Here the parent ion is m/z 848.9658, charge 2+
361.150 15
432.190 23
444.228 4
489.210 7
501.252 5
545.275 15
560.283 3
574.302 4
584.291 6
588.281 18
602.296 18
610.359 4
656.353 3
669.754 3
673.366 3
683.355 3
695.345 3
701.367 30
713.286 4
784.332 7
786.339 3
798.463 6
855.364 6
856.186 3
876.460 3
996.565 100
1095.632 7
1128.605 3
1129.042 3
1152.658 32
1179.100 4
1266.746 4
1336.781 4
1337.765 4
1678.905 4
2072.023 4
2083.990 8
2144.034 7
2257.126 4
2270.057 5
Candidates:
#1 TC[Carbamidomethyl]VAIGVPTPIINWR (good, 90%)
Error: +2.4 ppm; Bond coverage: 6 of 14; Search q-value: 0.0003; Specificity: one end was not made by the enzyme
What each peak is:
361.150,b3
432.190,b4
444.228,internal-C[Carbamidomethyl]VAI
545.275,b5
574.302,a6
584.291,b6-H2O
602.296,b6
673.366,a7
683.355,b7-H2O
701.367,b7
798.463,y6
996.565,y8
1095.632,y9
1152.658,y10
1336.781,y12

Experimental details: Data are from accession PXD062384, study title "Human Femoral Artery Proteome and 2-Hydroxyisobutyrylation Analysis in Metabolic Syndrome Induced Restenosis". The sample under study is from Homo sapiens. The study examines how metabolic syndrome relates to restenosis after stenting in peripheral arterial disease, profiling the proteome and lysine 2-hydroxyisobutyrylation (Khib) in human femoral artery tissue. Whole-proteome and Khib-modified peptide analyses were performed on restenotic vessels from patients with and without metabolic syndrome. Proteins were cut into peptides with trypsin. MS/MS acquired on timsTOF Pro. The software merged each recognised isotope cluster into one peak at charge 1.